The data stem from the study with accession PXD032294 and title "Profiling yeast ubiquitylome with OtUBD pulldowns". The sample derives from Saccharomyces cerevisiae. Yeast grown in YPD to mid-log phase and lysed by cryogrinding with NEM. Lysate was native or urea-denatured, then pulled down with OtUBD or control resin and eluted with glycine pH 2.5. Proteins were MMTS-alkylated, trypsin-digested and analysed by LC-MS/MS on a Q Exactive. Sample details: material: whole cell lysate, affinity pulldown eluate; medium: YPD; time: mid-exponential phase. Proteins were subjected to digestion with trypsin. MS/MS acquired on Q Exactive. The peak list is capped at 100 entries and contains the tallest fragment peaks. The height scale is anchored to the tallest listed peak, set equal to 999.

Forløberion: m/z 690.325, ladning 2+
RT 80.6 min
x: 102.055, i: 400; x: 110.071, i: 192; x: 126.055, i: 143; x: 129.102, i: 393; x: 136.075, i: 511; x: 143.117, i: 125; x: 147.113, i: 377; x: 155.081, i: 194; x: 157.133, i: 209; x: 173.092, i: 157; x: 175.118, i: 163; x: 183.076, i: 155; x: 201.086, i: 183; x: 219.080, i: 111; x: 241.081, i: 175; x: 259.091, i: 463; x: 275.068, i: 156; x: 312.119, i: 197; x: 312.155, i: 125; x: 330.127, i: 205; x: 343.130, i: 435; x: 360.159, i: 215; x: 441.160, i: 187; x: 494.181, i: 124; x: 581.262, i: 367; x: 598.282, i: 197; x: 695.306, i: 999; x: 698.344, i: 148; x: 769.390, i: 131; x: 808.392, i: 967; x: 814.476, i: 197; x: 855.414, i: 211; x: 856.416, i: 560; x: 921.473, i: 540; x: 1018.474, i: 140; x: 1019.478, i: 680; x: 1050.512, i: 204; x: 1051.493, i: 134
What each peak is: a1 at 102.06, immonium Y at 136.08, a2 at 173.09, y1 at 175.12, b2-H2O at 183.08, b2 at 201.09, int EE-H2O at 241.08, int EE at 259.09, b3-H2O at 312.12, b3 at 330.13, b4-H2O at 441.16, y4 at 581.26, y5 at 695.31, y6 at 808.39, y7 at 921.47, y8 at 1050.51
Hits:
#1 EAEELLNYQDR (confidence 0.99)
Modifications: none
Chemical formula: C58H90N16O23
Calculated mass: 1378.6365 Da
Bond coverage: 7 of 10
Organism: Saccharomyces cerevisiae
Precursor neutral mass: 1378.635 Da
Order not fixed by the main ion series: E1-A2, Y8-D10